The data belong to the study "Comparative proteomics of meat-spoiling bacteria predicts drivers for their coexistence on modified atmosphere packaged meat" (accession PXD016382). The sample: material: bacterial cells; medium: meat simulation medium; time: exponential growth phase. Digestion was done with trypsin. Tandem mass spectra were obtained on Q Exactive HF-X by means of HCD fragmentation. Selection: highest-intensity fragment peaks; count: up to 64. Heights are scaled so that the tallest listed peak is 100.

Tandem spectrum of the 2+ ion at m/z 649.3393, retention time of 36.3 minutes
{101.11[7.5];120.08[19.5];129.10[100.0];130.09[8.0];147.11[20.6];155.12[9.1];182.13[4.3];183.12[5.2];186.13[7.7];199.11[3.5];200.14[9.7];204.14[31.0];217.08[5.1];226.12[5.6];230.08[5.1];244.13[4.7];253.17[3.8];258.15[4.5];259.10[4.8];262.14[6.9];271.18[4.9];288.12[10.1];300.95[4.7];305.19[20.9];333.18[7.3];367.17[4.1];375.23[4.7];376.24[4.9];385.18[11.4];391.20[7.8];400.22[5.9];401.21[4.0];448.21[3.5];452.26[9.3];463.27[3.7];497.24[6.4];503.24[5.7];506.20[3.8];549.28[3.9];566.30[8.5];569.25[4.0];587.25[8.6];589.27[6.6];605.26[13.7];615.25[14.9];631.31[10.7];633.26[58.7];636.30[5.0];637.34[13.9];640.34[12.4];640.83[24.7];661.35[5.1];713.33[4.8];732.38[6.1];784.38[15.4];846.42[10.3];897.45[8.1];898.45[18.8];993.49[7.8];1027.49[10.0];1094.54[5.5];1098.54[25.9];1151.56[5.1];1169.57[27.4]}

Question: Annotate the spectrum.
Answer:
- 101.11: a1+
- 120.08: F immonium
- 129.10: y1-H2O+
- 130.09: y1-NH3+
- 147.11: y1+
- 182.13: b2-H2O+
- 183.12: b2-NH3+
- 186.13: y2-H2O+
- 200.14: b2+
- 204.14: y2+
- 253.17: b3-H2O+
- 271.18: b3+
- 305.19: y3+
- 400.22: b4+
- 452.26: y4+
- 549.28: y5-NH3+
- 566.30: y5+
- 637.34: y6+
- 640.34: p-H2O++
- 640.83: p-NH3++
- 732.38: b7+
- 846.42: b8+
- 898.45: y8+
- 993.49: b9+
- 1027.49: y9+
- 1094.54: b10+
- 1098.54: y10+
- 1151.56: b11+
- 1169.57: y11+

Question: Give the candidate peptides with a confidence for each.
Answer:
* KAAENFANFTGK: 99%

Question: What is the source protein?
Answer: Single-stranded DNA-binding protein (ssb, A0AB35G1B4, Leuconostoc gelidum), residues 56 to 67 (not unique: other genes encoding it, 2).

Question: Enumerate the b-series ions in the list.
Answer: b2, b3, b4, b7, b8, b9, b10 and b11.

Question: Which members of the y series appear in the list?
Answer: y1, y2, y3, y4, y5, y6, y8, y9, y10 and y11.